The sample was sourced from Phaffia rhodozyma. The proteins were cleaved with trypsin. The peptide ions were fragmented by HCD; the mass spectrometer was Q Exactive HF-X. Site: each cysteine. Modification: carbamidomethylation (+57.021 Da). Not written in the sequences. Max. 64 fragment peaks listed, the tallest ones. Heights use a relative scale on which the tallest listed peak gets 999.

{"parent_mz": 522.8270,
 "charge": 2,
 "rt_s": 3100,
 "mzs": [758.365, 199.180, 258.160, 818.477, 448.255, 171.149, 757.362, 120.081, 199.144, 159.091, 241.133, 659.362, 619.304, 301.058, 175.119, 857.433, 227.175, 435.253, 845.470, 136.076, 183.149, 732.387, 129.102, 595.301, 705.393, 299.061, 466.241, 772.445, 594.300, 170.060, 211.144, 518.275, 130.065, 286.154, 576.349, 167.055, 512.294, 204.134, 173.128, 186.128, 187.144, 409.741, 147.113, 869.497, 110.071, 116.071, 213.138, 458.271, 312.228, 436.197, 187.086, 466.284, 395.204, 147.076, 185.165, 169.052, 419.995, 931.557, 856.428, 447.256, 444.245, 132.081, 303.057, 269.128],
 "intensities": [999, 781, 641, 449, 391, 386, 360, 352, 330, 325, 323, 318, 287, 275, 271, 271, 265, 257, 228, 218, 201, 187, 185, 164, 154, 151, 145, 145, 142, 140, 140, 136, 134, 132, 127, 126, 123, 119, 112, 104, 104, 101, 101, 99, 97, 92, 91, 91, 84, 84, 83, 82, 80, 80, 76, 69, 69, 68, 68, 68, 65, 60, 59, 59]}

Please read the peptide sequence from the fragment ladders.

For precursor m/z 522.8270 and charge 2+: neutral mass 1043.639 Da.

The y series is read from the C-terminus and starts from water plus a proton (19.018):
y1 147.113: +128.095 = K
y2 204.134: +57.021 = G
y4 448.255: +244.121 = a gap that could be F + P, or L/I + M
y5 576.349: +128.094 = K
y6 705.393: +129.044 = E
y7 818.477: +113.084 = L/I
y8 931.557: +113.080 = L/I
Difference between MH+ and the last y ion: 113.09 = L/I

Partial sequence: LLLEK[gap 244.121]GK. L = Leu or Ile.

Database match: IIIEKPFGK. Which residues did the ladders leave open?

The gap of 244.121 is PF, calculated 244.121.
Its calculated mass is 1043.638 Da, and the precursor gives 1043.639.

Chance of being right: 99%
Peak annotations: Imm-F at 120.081 | y1-H2O+ at 129.102 | y1+ at 147.113 | a2+ at 199.180 | y2+ at 204.134 | b2+ at 227.175 | y7++ at 409.741 | y4+ at 448.255 | y8++ at 466.284 | y5+ at 576.349 | y6+ at 705.393 | y7+ at 818.477 | y8+ at 931.557